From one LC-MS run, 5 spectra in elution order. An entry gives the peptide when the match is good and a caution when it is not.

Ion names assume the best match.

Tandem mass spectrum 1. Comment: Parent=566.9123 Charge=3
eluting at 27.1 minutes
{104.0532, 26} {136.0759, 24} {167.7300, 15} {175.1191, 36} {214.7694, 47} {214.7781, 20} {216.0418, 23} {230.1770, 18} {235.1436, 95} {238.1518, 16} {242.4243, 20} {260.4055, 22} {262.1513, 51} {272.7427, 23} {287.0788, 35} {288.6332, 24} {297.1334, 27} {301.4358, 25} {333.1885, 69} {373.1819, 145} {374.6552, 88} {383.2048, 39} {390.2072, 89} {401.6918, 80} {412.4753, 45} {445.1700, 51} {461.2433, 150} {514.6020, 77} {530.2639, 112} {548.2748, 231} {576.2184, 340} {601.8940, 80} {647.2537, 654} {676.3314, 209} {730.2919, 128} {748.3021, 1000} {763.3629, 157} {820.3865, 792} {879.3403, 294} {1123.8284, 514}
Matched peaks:
  175.1191 y1
  333.1885 y3
  576.2184 y4
  647.2537 y5
  748.3021 y6
  374.6552 y6²⁺
  879.3403 y7
  390.2072 b1
  461.2433 b2
  548.2748 b3
  676.3314 b4
  763.3629 b5
  820.3865 b6
  730.2919 y6-H2O
  530.2639 b3-H2O
  104.0532 imm M
  136.0759 imm Y
  216.0418 imm Y(ph)
Top candidate: [TMT6plex]-C[Carbamidomethyl]ASQSGMTAY[Phospho]GTR - 0.99

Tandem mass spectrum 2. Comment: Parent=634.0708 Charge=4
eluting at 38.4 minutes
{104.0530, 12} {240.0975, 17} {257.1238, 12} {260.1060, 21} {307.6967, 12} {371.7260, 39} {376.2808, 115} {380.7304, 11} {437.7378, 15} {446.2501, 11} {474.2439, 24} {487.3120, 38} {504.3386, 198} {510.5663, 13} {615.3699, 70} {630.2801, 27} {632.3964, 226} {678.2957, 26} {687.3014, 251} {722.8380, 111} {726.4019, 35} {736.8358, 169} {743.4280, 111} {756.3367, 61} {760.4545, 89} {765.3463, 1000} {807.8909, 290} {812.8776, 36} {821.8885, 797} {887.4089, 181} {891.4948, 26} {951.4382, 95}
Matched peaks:
  376.2808 y1
  504.3386 y2
  632.3964 y3
  760.4545 y4
  380.7304 y4²⁺
  891.4948 y5
  446.2501 y5²⁺
  474.2439 b2
  630.2801 b8²⁺
  687.3014 b9²⁺
  736.8358 b10²⁺
  765.3463 b11²⁺
  821.8885 b12²⁺
  887.4089 b13²⁺
  951.4382 b14²⁺
  487.3120 y2-NH3
  615.3699 y3-NH3
  743.4280 y4-NH3
  437.7378 y5-NH3²⁺
  678.2957 b9-H2O²⁺
  756.3367 b11-H2O²⁺
  812.8776 b12-H2O²⁺
  257.1238 internal-QQ
  260.1060 internal-MQ
  104.0530 imm M
Top candidate: [TMT6plex]-EDSARVY[Phospho]ENVGLMQQQK[TMT6plex] - 0.99

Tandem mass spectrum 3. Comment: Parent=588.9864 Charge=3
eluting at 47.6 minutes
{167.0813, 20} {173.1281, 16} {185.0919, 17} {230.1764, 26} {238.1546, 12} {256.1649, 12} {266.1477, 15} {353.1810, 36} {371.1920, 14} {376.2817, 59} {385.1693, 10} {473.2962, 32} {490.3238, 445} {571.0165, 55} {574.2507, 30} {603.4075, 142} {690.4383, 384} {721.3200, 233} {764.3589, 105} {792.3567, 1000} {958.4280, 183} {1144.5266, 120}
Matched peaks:
  376.2817 y1
  490.3238 y2
  603.4075 y3
  690.4383 y4
  574.2507 b2
  721.3200 b3
  792.3567 b4
  473.2962 y2-NH3
  958.4280 b6-H2O
  1144.5266 b8-H2O
  764.3589 a4
  167.0813 internal-PS-H2O
  185.0919 internal-PS
  371.1920 internal-PSVS
Top candidate: [TMT6plex]-Y[Phospho]TFAPSVSLNK[TMT6plex] - 0.98

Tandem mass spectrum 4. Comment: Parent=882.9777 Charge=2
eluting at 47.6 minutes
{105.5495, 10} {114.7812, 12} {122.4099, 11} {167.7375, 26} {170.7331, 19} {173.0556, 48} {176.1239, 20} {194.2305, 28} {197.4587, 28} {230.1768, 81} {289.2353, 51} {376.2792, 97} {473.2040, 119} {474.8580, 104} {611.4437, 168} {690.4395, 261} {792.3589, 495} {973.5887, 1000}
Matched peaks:
  376.2792 y1
  690.4395 y4
  973.5887 y7
  473.2040 b1
  792.3589 b4
Top candidate: [TMT6plex]-Y[Phospho]TFAPSVSLNK[TMT6plex] - 0.80

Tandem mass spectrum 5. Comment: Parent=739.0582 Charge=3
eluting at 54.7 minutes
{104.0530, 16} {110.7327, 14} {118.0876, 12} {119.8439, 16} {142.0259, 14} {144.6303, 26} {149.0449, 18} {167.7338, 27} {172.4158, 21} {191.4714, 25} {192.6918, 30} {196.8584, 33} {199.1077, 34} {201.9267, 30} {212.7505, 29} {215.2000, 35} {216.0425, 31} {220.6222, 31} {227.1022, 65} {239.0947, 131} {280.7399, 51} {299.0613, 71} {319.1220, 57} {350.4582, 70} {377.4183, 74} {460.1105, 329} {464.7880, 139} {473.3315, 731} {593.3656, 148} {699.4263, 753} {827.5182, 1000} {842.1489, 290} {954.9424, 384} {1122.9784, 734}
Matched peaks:
  473.3315 y2
  699.4263 y4
  827.5182 b6
  199.1077 internal-PE-CO
  227.1022 internal-PE
  460.1105 internal-TY[Phospho]D
  104.0530 imm M
  216.0425 imm Y(ph)
Top candidate: [TMT6plex]-GINTLVTY[Phospho]DMVPEPK[TMT6plex] - 0.60

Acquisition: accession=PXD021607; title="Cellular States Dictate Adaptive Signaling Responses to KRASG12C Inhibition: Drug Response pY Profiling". Sample: Homo sapiens. The protease here was trypsin. Measured on Q Exactive.